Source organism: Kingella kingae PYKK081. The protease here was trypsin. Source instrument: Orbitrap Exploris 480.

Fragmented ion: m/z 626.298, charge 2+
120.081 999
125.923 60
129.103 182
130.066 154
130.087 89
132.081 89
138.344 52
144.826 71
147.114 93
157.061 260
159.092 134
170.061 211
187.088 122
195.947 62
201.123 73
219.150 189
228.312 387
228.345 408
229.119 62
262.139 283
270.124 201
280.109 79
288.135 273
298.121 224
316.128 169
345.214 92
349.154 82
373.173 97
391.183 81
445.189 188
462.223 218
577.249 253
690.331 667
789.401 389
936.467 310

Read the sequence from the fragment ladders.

Neutral mass 1250.581 Da (precursor m/z 626.298, 2+).

For the y series, read from the C-terminus and start from water plus a proton (19.018):
y1 147.114: +128.096 = K
y2 262.139: +115.025 = D
y3 391.183: +129.044 = E
y4 462.223: +71.040 = A
y5 577.249: +115.026 = D
y6 690.331: +113.082 = L/I
y7 789.401: +99.070 = V
y8 936.467: +147.066 = F
The gap from the last y ion to the whole peptide (MH+) is 315.12, which corresponds to possibly E + W (order not shown)

These steps get as far as {315.12}FVLDAEDK, leaving the gaps open. Read L as L or I.

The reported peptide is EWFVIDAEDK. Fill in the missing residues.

315.12: EW, 315.122 by calculation
The whole peptide comes to 1250.582 Da, against 1250.581 measured.

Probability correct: 99%
Fragment assignments: 120.081 (immonium F), 129.103 (y1-H2O), 130.087 (y1-NH3), 147.114 (y1), 159.092 (immonium W), 201.123 (internal ID-CO), 229.119 (internal ID), 262.139 (y2), 288.135 (a2), 298.121 (b2-H2O), 316.128 (b2), 373.173 (y3-H2O), 391.183 (y3), 445.189 (b3-H2O), 462.223 (y4), 577.249 (y5), 690.331 (y6), 789.401 (y7), 936.467 (y8)